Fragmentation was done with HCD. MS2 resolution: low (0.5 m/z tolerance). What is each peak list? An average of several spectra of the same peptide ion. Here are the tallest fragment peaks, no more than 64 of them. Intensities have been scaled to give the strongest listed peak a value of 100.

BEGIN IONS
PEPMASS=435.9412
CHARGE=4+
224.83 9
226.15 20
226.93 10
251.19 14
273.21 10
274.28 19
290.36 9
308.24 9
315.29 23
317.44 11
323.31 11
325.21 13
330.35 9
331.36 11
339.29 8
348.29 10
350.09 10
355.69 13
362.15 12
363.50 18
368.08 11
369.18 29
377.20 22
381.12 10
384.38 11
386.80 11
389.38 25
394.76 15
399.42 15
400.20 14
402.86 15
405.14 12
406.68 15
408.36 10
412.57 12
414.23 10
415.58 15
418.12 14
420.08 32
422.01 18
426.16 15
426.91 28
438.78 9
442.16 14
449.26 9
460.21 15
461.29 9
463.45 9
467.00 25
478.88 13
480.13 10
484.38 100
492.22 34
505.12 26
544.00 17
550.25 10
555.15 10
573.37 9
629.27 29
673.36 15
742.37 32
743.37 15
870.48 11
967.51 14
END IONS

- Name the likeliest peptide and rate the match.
  M[+15.9949]C[+57.0215]DTIHPQIHDSDR
Confidence: confident, 99%

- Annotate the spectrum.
  377.20 = y3 +SDR, 492.22 = y4 +D, 629.27 = y5 +H, 742.37 = y6 +I, 870.48 = y7 +Q, 967.51 = y8 +P, 484.38 = y8^2, 405.14 = b3-H2O, 743.37 = y6+i